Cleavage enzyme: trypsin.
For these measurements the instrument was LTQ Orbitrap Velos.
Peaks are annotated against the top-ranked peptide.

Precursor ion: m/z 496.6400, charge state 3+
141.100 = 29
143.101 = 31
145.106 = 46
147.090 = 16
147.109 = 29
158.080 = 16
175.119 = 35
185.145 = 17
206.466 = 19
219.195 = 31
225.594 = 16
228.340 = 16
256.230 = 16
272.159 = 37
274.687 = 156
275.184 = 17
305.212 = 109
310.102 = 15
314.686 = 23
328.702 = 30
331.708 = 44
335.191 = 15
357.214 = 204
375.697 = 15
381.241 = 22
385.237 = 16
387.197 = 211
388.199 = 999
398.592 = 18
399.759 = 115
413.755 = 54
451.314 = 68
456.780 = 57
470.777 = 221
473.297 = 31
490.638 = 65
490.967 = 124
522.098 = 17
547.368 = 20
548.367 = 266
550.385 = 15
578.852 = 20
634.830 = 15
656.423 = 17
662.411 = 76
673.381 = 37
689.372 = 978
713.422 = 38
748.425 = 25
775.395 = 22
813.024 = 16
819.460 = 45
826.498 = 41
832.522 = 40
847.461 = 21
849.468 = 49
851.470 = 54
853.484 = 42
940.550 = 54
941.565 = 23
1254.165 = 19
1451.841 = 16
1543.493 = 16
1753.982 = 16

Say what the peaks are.
548.367 = y2; 470.777 = b6++; 357.214 = b4++; 274.687 = y2++; 490.967 = p-NH3+++; 305.212 = whole tag; 662.411 = y3; 451.314 = y1; 490.638 = p-H2O+++; 940.550 = b6; 413.755 = b5++; 331.708 = y3++; 826.498 = b5; 832.522 = y5; 713.422 = b4; 272.159 = b2++; 473.297 = y6++; 328.702 = b3++

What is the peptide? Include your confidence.
(itraq8)-HTLGINPK(itraq8)
Certainty: almost certain

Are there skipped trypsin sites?
Zero missed sites.